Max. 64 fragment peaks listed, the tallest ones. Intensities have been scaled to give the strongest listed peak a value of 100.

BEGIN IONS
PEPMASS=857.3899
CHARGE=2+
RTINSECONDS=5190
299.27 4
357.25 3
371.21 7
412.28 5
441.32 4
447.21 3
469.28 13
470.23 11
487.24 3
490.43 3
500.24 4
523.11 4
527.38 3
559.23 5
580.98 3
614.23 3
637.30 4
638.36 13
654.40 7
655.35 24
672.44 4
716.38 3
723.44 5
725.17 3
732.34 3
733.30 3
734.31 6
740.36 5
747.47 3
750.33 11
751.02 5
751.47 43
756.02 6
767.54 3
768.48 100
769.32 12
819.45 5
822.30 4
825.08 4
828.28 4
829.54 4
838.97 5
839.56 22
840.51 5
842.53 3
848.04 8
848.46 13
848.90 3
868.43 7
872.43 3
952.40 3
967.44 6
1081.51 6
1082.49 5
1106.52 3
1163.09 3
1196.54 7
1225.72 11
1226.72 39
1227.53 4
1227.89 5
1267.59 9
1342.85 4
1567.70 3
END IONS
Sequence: TLTMANDVVDC(cam)EAFK [99%]
Formula: C72H116N18O26S2
Precursor error: -5.7 ppm
Organism: Prymnesium parvum
Residues the ladder does not order: T1-L2, T3-M4, N6-D7, C11-F14
Peak annotations:
447.21: b4
490.43: a5
500.24: b5-18
614.23: b6-18
637.30: y5-17
654.40: y5
747.47: b7
750.33: y13^2
769.32: y6
829.54: b8-17
848.46: precursor-18^2
868.43: y7
967.44: y8
1196.54: y10
1267.59: y11
1567.70: b14

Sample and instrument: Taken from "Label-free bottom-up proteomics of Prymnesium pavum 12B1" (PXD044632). Organism(s): Prymnesium parvum. The sample: strain: 12B1; material: lyophilized cell pellet; extract: tryptic peptides (urea/SDS lysate). Digest: trypsin. The peptide ions were fragmented by CID; the mass spectrometer was Orbitrap Fusion. MS2 resolution: low (0.5 m/z tolerance).